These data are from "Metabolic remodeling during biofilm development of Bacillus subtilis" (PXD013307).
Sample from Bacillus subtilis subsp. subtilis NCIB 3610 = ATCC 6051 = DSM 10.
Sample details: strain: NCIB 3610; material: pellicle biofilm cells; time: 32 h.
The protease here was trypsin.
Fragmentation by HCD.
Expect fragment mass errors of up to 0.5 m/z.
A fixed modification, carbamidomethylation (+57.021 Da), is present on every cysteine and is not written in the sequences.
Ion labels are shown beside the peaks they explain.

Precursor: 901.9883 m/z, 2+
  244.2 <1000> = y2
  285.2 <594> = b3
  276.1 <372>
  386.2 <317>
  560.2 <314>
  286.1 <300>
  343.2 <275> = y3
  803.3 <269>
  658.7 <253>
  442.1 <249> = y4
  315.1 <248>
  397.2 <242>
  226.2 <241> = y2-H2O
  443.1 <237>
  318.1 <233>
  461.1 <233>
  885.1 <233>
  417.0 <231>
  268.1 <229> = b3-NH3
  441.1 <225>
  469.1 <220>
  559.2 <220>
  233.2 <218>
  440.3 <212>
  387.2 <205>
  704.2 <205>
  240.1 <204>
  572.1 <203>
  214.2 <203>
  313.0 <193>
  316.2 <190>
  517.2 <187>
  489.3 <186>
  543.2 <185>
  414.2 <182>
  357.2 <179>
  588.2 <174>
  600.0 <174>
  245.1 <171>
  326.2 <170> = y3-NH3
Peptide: QGVIGDGQVGVTSYVVPK - toss-up, 60% / something else - toss-up, 40%
Observed mass: 1801.962 Da